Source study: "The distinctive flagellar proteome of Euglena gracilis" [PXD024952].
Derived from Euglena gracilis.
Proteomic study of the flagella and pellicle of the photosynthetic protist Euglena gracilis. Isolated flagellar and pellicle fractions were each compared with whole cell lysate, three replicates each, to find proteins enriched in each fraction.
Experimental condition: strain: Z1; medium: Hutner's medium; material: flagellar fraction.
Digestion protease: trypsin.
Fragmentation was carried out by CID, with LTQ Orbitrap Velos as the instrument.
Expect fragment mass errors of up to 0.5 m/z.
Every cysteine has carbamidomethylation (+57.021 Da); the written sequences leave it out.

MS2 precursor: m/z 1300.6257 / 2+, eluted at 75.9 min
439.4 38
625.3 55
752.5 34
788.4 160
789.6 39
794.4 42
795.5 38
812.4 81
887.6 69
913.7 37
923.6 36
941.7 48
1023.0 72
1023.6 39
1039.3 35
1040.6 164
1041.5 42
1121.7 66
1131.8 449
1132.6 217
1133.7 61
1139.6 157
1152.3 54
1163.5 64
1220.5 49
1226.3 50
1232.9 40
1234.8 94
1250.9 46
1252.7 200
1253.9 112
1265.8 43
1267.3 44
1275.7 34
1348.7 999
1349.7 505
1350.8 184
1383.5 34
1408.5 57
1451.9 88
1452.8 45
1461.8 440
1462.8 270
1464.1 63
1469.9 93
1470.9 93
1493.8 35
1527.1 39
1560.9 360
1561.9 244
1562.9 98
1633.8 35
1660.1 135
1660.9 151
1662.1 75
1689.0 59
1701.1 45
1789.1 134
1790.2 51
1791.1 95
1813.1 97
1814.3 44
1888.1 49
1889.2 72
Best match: GPSVADADVEVVIGCPFVYADYTR 90%
Precursor mass error: +4.0 ppm
Intensity explained: 77%
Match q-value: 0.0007
Observed mass: 2599.237 Da
Residues the ladder does not order: G1-D8, G14-C15, P16-F17, A20-D21, Y22-R24
Fragment ions: 439.4 (y3), 625.3 (y5), 788.4 (y6), 789.6 (y6 iso1), 794.4 (b9-H2O), 812.4 (b9), 887.6 (y7), 923.6 (b10-H2O), 941.7 (b10), 1040.6 (b11), 1041.5 (b11 iso1), 1121.7 (b12-H2O), 1131.8 (y9), 1132.6 (y9 iso1), 1139.6 (b12), 1234.8 (b13-H2O), 1252.7 (b13), 1253.9 (b13 iso1), 1348.7 (y11), 1349.7 (y11 iso1), 1451.9 (b15-H2O), 1461.8 (y12), 1462.8 (y12 iso1), 1469.9 (b15), 1470.9 (b15 iso1), 1560.9 (y13), 1561.9 (y13 iso1), 1660.1 (y14), 1660.9 (y14 iso1), 1789.1 (y15), 1790.2 (y15 iso1), 1813.1 (b18), 1888.1 (y16)